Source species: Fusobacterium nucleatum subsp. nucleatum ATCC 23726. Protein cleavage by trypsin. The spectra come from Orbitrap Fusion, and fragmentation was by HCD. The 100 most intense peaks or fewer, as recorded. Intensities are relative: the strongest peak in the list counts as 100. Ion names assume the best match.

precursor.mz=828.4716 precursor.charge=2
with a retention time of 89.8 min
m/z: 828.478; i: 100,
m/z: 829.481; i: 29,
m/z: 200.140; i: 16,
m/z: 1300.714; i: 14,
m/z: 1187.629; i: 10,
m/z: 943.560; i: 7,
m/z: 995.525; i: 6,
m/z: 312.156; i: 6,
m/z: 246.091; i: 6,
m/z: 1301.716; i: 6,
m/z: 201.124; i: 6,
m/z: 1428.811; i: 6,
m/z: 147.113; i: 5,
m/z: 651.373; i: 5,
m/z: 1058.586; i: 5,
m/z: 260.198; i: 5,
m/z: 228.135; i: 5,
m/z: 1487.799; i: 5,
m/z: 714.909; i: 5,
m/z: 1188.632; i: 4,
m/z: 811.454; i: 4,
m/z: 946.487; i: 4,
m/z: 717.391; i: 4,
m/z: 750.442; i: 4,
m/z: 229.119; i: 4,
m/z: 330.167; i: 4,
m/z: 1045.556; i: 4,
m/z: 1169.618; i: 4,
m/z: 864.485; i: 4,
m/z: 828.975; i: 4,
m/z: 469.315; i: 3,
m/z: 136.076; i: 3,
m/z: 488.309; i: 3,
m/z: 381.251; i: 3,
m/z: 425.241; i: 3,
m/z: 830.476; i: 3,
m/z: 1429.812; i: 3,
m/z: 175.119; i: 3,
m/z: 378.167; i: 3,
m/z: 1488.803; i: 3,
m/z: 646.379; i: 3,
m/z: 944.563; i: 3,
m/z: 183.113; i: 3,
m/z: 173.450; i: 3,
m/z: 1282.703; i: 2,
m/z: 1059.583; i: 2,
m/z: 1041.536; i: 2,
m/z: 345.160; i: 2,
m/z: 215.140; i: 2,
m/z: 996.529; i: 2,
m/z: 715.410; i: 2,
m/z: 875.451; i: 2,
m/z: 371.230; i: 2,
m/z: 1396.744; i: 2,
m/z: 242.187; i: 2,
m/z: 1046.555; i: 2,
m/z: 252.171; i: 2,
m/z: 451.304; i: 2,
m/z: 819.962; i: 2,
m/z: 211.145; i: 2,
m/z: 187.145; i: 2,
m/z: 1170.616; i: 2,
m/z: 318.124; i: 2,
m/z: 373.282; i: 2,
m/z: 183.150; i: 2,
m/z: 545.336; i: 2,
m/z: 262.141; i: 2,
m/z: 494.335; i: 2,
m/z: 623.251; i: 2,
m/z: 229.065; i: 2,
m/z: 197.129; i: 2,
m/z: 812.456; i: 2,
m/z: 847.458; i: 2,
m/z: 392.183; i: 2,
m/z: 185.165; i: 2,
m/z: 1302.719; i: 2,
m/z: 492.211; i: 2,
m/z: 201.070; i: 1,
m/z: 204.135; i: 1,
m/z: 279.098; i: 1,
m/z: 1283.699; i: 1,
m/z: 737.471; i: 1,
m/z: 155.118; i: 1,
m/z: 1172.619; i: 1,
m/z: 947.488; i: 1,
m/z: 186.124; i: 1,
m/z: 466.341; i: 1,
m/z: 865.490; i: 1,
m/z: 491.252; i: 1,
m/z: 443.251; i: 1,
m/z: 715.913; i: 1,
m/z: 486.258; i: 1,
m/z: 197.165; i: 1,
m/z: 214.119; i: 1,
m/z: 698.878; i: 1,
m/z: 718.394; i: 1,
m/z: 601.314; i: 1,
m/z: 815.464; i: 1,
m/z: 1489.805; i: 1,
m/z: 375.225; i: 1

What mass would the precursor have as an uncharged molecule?
1654.929 Da, from (m/z − 1.00728) × 2.

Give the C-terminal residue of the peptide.
Lysine, written K.

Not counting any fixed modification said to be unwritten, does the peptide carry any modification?
No, nothing to report.

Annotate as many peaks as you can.
147.11  y1+ +K
260.20  y2+ +I
717.39  y6+
943.56  y8+ +LL
1058.59  y9+ +D
1187.63  y10+ +E
1300.71  y11+ +L
1428.81  y12+ +K
714.91  y12++
228.14  b2+ +NI
469.32  b4+ +KL
1396.74  b12+
698.88  b12++
242.19  y2-H2O+
371.23  y3-H2O+
486.26  y4-H2O+
1169.62  y10-H2O+
1282.70  y11-H2O+
451.30  b4-H2O+
200.14  a2+
819.96  precursor-NH3++
201.12  int DL-CO
229.12  int DL
715.41  y12++ isotope
715.91  y12++ 2nd isotope
718.39  y6+ isotope
944.56  y8+ isotope
1059.58  y9+ isotope
1170.62  y10-H2O+ isotope
1188.63  y10+ isotope
1283.70  y11-H2O+ isotope
1301.72  y11+ isotope
1302.72  y11+ 2nd isotope
1429.81  y12+ isotope

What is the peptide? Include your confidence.
NIKLEDLLGRDEIK, 0.99

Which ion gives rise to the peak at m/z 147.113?
It is y1+ at m/z 147.113: the last residue (K), charge 1+.

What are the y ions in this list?
y1, y2, y6, y8, y9, y10, y11 and y12.